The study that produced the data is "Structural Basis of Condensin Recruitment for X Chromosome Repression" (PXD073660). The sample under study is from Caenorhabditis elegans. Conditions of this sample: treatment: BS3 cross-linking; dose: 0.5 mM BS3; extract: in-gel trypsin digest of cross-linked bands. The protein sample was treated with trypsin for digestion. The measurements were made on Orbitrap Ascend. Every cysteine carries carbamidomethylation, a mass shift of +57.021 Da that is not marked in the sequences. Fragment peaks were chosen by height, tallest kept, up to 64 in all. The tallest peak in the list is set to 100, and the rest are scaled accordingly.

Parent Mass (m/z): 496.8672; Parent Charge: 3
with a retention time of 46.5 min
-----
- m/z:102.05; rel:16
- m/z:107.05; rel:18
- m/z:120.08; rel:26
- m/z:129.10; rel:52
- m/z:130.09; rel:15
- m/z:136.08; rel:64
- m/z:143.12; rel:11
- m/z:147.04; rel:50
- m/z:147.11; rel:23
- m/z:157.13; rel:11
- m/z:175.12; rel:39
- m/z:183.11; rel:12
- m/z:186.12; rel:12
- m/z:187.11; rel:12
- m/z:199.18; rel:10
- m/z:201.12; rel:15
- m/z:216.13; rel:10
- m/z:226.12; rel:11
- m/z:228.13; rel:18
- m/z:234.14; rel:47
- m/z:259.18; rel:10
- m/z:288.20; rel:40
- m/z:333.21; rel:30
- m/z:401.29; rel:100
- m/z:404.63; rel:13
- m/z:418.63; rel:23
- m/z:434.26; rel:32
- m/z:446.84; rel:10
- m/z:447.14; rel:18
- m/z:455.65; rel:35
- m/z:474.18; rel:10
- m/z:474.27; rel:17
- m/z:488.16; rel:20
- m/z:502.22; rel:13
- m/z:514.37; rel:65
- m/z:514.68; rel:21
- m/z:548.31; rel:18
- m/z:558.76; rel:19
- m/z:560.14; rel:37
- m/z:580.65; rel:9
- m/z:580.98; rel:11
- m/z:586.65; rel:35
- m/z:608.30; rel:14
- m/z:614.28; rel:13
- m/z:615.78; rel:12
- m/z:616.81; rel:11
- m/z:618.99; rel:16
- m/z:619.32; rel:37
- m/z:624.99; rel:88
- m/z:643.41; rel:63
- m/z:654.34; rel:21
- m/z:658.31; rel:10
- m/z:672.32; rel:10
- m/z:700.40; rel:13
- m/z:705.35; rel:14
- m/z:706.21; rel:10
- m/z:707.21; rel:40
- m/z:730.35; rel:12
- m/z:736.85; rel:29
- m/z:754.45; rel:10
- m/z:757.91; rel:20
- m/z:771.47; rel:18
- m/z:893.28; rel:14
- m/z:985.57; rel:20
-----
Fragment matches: y1 +K 147.11, y2 +S 234.14, y3 +V 333.21, y4 +T 434.26, y6 +GY 654.34, b3 +GGL 228.13, b6 +YD[Cation:Fe]F 706.21, y1-H2O 129.10, y1-NH3 130.09, y2-H2O 216.13, imm. E 102.05, imm. F 120.08, imm. Y 136.08
Best match: GGLYDFEGYTVSK and an iron(III) ion in place of three protons (+52.911 Da), position not fixed by the fragments, probable, 90%
From protein: Mitotic chromosome and X-chromosome-associated protein mix-1 (mix-1, Q09591) | Position in protein: 967-979 | Protein's organism: Caenorhabditis elegans | Precursor neutral mass: 1487.580 Da